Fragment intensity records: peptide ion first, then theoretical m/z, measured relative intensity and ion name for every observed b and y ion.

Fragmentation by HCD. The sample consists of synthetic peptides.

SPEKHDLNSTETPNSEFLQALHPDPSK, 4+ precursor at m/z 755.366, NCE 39
    m/z: 147.113, intensity: 248, label: y1
    m/z: 185.092, intensity: 268, label: b2
    m/z: 234.145, intensity: 223, label: y2
    m/z: 314.135, intensity: 85, label: b3
    m/z: 331.198, intensity: 999, label: y3
    m/z: 347.661, intensity: 48, label: b6++
    m/z: 442.230, intensity: 72, label: b4
    m/z: 446.225, intensity: 131, label: y4
    m/z: 461.225, intensity: 96, label: b8++
    m/z: 504.741, intensity: 31, label: b9++
    m/z: 543.277, intensity: 586, label: y5
    m/z: 579.289, intensity: 46, label: b5
    m/z: 619.786, intensity: 35, label: b11++
    m/z: 670.310, intensity: 71, label: b12++
    m/z: 676.317, intensity: 37, label: b18+++
    m/z: 680.336, intensity: 200, label: y6
    m/z: 694.315, intensity: 136, label: b6
    m/z: 793.420, intensity: 71, label: y7
    m/z: 807.400, intensity: 76, label: b7
    m/z: 840.423, intensity: 34, label: y15++
    m/z: 864.457, intensity: 160, label: y8
    m/z: 921.442, intensity: 108, label: b8
    m/z: 992.516, intensity: 86, label: y9
    m/z: 1105.600, intensity: 101, label: y10
    m/z: 1252.668, intensity: 93, label: y11
    m/z: 1339.612, intensity: 42, label: b12

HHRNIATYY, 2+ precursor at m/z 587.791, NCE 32
    m/z: 182.081, intensity: 564, label: y1
    m/z: 273.138, intensity: 127, label: b4++
    m/z: 275.125, intensity: 236, label: b2
    m/z: 329.680, intensity: 282, label: b5++
    m/z: 345.145, intensity: 570, label: y2
    m/z: 365.199, intensity: 899, label: b6++
    m/z: 415.723, intensity: 999, label: b7++
    m/z: 497.254, intensity: 377, label: b8++
    m/z: 519.262, intensity: 136, label: y8++
    m/z: 545.269, intensity: 64, label: b4
    m/z: 658.353, intensity: 182, label: b5
    m/z: 729.390, intensity: 536, label: b6
    m/z: 830.438, intensity: 424, label: b7
    m/z: 900.457, intensity: 390, label: y7
    m/z: 993.501, intensity: 193, label: b8
    m/z: 1037.516, intensity: 690, label: y8

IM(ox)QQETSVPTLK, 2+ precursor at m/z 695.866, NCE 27
    m/z: 147.113, intensity: 56, label: y1
    m/z: 260.197, intensity: 51, label: y2
    m/z: 261.127, intensity: 395, label: b2
    m/z: 361.245, intensity: 39, label: y3
    m/z: 389.185, intensity: 130, label: b3
    m/z: 437.748, intensity: 2, label: y8++
    m/z: 458.297, intensity: 999, label: y4
    m/z: 501.777, intensity: 5, label: y9++
    m/z: 517.244, intensity: 81, label: b4
    m/z: 557.366, intensity: 46, label: y5
    m/z: 565.806, intensity: 78, label: y10++
    m/z: 639.324, intensity: 262, label: y11++
    m/z: 644.398, intensity: 125, label: y6
    m/z: 646.286, intensity: 56, label: b5
    m/z: 745.445, intensity: 215, label: y7
    m/z: 747.334, intensity: 20, label: b6
    m/z: 834.366, intensity: 15, label: b7
    m/z: 874.488, intensity: 237, label: y8
    m/z: 933.435, intensity: 55, label: b8
    m/z: 1002.547, intensity: 197, label: y9
    m/z: 1130.605, intensity: 422, label: y10
    m/z: 1244.619, intensity: 4, label: b11
    m/z: 1277.641, intensity: 11, label: y11

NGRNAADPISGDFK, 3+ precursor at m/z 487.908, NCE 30
    m/z: 147.113, intensity: 213, label: y1
    m/z: 257.130, intensity: 33, label: b5++
    m/z: 294.181, intensity: 434, label: y2
    m/z: 328.173, intensity: 26, label: b3
    m/z: 350.162, intensity: 178, label: b7++
    m/z: 382.203, intensity: 332, label: y7++
    m/z: 398.688, intensity: 94, label: b8++
    m/z: 442.216, intensity: 35, label: b4
    m/z: 466.230, intensity: 139, label: y4
    m/z: 513.253, intensity: 141, label: b5
    m/z: 553.262, intensity: 909, label: y5
    m/z: 584.290, intensity: 233, label: b6
    m/z: 666.346, intensity: 253, label: y6
    m/z: 699.317, intensity: 999, label: b7
    m/z: 763.398, intensity: 542, label: y7
    m/z: 796.370, intensity: 119, label: b8
    m/z: 878.425, intensity: 85, label: y8

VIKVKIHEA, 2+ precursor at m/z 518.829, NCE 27
    m/z: 213.160, intensity: 231, label: b2
    m/z: 219.098, intensity: 57, label: y2
    m/z: 341.255, intensity: 59, label: b3
    m/z: 356.156, intensity: 143, label: y3
    m/z: 409.784, intensity: 90, label: b7++
    m/z: 412.753, intensity: 999, label: y7++
    m/z: 440.323, intensity: 119, label: b4
    m/z: 469.241, intensity: 50, label: y4
    m/z: 469.295, intensity: 327, label: y8++
    m/z: 474.305, intensity: 321, label: b8++
    m/z: 568.418, intensity: 30, label: b5
    m/z: 597.336, intensity: 225, label: y5
    m/z: 681.502, intensity: 49, label: b6
    m/z: 696.404, intensity: 458, label: y6
    m/z: 818.561, intensity: 133, label: b7
    m/z: 824.499, intensity: 834, label: y7
    m/z: 937.583, intensity: 44, label: y8

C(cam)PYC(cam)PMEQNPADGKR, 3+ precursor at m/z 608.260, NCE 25
    m/z: 175.119, intensity: 53, label: y1
    m/z: 258.091, intensity: 49, label: b2
    m/z: 322.180, intensity: 609, label: y6++
    m/z: 360.235, intensity: 127, label: y3
    m/z: 379.201, intensity: 134, label: y7++
    m/z: 421.154, intensity: 189, label: b3
    m/z: 443.230, intensity: 108, label: y8++
    m/z: 475.262, intensity: 135, label: y4
    m/z: 546.299, intensity: 126, label: y5
    m/z: 581.185, intensity: 325, label: b4
    m/z: 621.798, intensity: 721, label: y11++
    m/z: 643.352, intensity: 999, label: y6
    m/z: 678.237, intensity: 47, label: b5
    m/z: 701.814, intensity: 265, label: y12++
    m/z: 757.395, intensity: 284, label: y7
    m/z: 783.345, intensity: 288, label: y13++
    m/z: 809.278, intensity: 358, label: b6
    m/z: 831.872, intensity: 34, label: y14++
    m/z: 885.454, intensity: 102, label: y8
    m/z: 938.320, intensity: 304, label: b7
    m/z: 1014.496, intensity: 51, label: y9
    m/z: 1066.379, intensity: 217, label: b8
    m/z: 1180.422, intensity: 136, label: b9

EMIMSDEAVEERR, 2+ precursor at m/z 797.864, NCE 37
    m/z: 175.119, intensity: 612, label: y1
    m/z: 261.090, intensity: 999, label: b2
    m/z: 331.220, intensity: 176, label: y2
    m/z: 374.174, intensity: 178, label: b3
    m/z: 380.209, intensity: 118, label: y6++
    m/z: 444.730, intensity: 395, label: y7++
    m/z: 460.263, intensity: 99, label: y3
    m/z: 611.280, intensity: 122, label: y10++
    m/z: 667.822, intensity: 245, label: y11++
    m/z: 733.342, intensity: 172, label: y12++
    m/z: 759.411, intensity: 99, label: y6
    m/z: 1090.512, intensity: 172, label: y9
    m/z: 1221.553, intensity: 106, label: y10

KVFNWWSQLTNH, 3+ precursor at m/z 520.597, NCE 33
    m/z: 156.077, intensity: 999, label: y1
    m/z: 186.087, intensity: 9, label: y3++
    m/z: 228.171, intensity: 79, label: b2
    m/z: 242.629, intensity: 31, label: y4++
    m/z: 270.120, intensity: 430, label: y2
    m/z: 306.659, intensity: 27, label: y5++
    m/z: 338.184, intensity: 10, label: b5++
    m/z: 350.175, intensity: 49, label: y6++
    m/z: 371.167, intensity: 653, label: y3
    m/z: 375.239, intensity: 116, label: b3
    m/z: 431.224, intensity: 41, label: b6++
    m/z: 443.214, intensity: 11, label: y7++
    m/z: 474.740, intensity: 16, label: b7++
    m/z: 484.251, intensity: 607, label: y4
    m/z: 489.282, intensity: 104, label: b4
    m/z: 536.254, intensity: 8, label: y8++
    m/z: 612.310, intensity: 143, label: y5
    m/z: 675.361, intensity: 396, label: b5
    m/z: 699.342, intensity: 727, label: y6
    m/z: 716.344, intensity: 28, label: y11++
    m/z: 861.441, intensity: 68, label: b6
    m/z: 885.421, intensity: 61, label: y7
    m/z: 948.473, intensity: 27, label: b7
    m/z: 1076.531, intensity: 27, label: b8
    m/z: 1185.544, intensity: 8, label: y9

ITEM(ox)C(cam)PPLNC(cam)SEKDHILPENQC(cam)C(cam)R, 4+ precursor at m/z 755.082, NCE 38
    m/z: 175.119, intensity: 131, label: y1
    m/z: 215.139, intensity: 116, label: b2
    m/z: 335.150, intensity: 31, label: y2
    m/z: 344.182, intensity: 24, label: b3
    m/z: 482.192, intensity: 216, label: y7++
    m/z: 491.217, intensity: 51, label: b4
    m/z: 495.180, intensity: 98, label: y3
    m/z: 538.734, intensity: 19, label: y8++
    m/z: 623.239, intensity: 80, label: y4
    m/z: 651.248, intensity: 77, label: b5
    m/z: 737.282, intensity: 230, label: y5
    m/z: 748.300, intensity: 34, label: b6
    m/z: 866.324, intensity: 140, label: y6
    m/z: 914.887, intensity: 25, label: b15++
    m/z: 958.437, intensity: 29, label: b8
    m/z: 963.377, intensity: 999, label: y7
    m/z: 1030.441, intensity: 32, label: y16++
    m/z: 1076.461, intensity: 280, label: y8
    m/z: 1135.509, intensity: 63, label: y18++
    m/z: 1184.036, intensity: 38, label: y19++
    m/z: 1189.545, intensity: 73, label: y9
    m/z: 1326.604, intensity: 70, label: y10
    m/z: 1441.631, intensity: 36, label: y11

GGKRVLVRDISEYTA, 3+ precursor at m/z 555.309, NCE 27
    m/z: 191.103, intensity: 228, label: y2
    m/z: 354.166, intensity: 14, label: y3
    m/z: 491.301, intensity: 31, label: b9++
    m/z: 547.843, intensity: 12, label: b10++
    m/z: 591.359, intensity: 27, label: b11++
    m/z: 655.881, intensity: 635, label: b12++
    m/z: 737.412, intensity: 999, label: b13++
    m/z: 787.936, intensity: 253, label: b14++

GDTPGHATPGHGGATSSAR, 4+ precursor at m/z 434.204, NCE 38
    m/z: 173.056, intensity: 157, label: b2
    m/z: 175.119, intensity: 235, label: y1
    m/z: 246.156, intensity: 78, label: y2
    m/z: 274.103, intensity: 6, label: b3
    m/z: 333.188, intensity: 181, label: y3
    m/z: 420.220, intensity: 270, label: y4
    m/z: 422.207, intensity: 308, label: y9++
    m/z: 436.213, intensity: 74, label: y14+++
    m/z: 450.718, intensity: 73, label: y10++
    m/z: 455.220, intensity: 38, label: y15+++
    m/z: 487.571, intensity: 9, label: y16+++
    m/z: 499.244, intensity: 253, label: y11++
    m/z: 521.268, intensity: 210, label: y5
    m/z: 549.768, intensity: 53, label: y12++
    m/z: 592.305, intensity: 103, label: y6
    m/z: 649.326, intensity: 292, label: y7
    m/z: 653.816, intensity: 10, label: y14++
    m/z: 706.348, intensity: 999, label: y8
    m/z: 843.407, intensity: 67, label: y9
    m/z: 900.428, intensity: 101, label: y10
    m/z: 997.481, intensity: 177, label: y11
    m/z: 1098.529, intensity: 22, label: y12
    m/z: 1169.566, intensity: 22, label: y13

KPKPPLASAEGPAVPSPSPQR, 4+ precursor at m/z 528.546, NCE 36
    m/z: 175.119, intensity: 60, label: y1
    m/z: 200.619, intensity: 19, label: y3++
    m/z: 226.155, intensity: 169, label: b2
    m/z: 274.681, intensity: 10, label: b5++
    m/z: 292.661, intensity: 302, label: y5++
    m/z: 303.178, intensity: 8, label: y2
    m/z: 336.177, intensity: 36, label: y6++
    m/z: 354.250, intensity: 37, label: b3
    m/z: 366.742, intensity: 13, label: b7++
    m/z: 384.704, intensity: 259, label: y7++
    m/z: 400.230, intensity: 200, label: y3
    m/z: 410.258, intensity: 26, label: b8++
    m/z: 445.777, intensity: 67, label: b9++
    m/z: 451.303, intensity: 14, label: b4
    m/z: 487.262, intensity: 137, label: y4
    m/z: 510.298, intensity: 68, label: b10++
    m/z: 538.809, intensity: 501, label: b11++
    m/z: 584.315, intensity: 955, label: y5
    m/z: 587.335, intensity: 161, label: b12++
    m/z: 611.315, intensity: 7, label: y12++
    m/z: 622.854, intensity: 296, label: b13++
    m/z: 661.440, intensity: 34, label: b6
    m/z: 671.347, intensity: 304, label: y6
    m/z: 732.477, intensity: 72, label: b7
    m/z: 768.400, intensity: 999, label: y7
    m/z: 819.509, intensity: 35, label: b8
    m/z: 867.468, intensity: 13, label: y8
    m/z: 890.546, intensity: 38, label: b9
    m/z: 1019.588, intensity: 76, label: b10
    m/z: 1076.610, intensity: 144, label: b11
    m/z: 1244.700, intensity: 35, label: b13

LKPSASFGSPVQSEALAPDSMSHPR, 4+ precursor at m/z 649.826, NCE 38
    m/z: 175.119, intensity: 120, label: y1
    m/z: 242.186, intensity: 145, label: b2
    m/z: 248.635, intensity: 16, label: y4++
    m/z: 272.172, intensity: 330, label: y2
    m/z: 357.671, intensity: 56, label: y6++
    m/z: 409.231, intensity: 93, label: y3
    m/z: 415.185, intensity: 28, label: y7++
    m/z: 438.235, intensity: 15, label: b9++
    m/z: 463.711, intensity: 506, label: y8++
    m/z: 486.761, intensity: 25, label: b10++
    m/z: 496.263, intensity: 217, label: y4
    m/z: 499.230, intensity: 148, label: y9++
    m/z: 591.290, intensity: 26, label: y11++
    m/z: 627.303, intensity: 102, label: y5
    m/z: 699.328, intensity: 37, label: y13++
    m/z: 714.335, intensity: 483, label: y6
    m/z: 763.357, intensity: 24, label: y14++
    m/z: 788.430, intensity: 40, label: b8
    m/z: 829.362, intensity: 203, label: y7
    m/z: 875.462, intensity: 169, label: b9
    m/z: 926.415, intensity: 999, label: y8
    m/z: 997.452, intensity: 290, label: y9
    m/z: 1071.583, intensity: 47, label: b11
    m/z: 1110.536, intensity: 82, label: y10
    m/z: 1181.573, intensity: 61, label: y11
    m/z: 1310.616, intensity: 18, label: y12
    m/z: 1397.648, intensity: 22, label: y13

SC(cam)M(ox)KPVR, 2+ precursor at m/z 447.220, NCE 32
    m/z: 175.119, intensity: 515, label: y1
    m/z: 248.070, intensity: 510, label: b2
    m/z: 323.689, intensity: 86, label: y5++
    m/z: 371.240, intensity: 999, label: y3
    m/z: 403.704, intensity: 230, label: y6++
    m/z: 499.335, intensity: 549, label: y4
    m/z: 646.370, intensity: 485, label: y5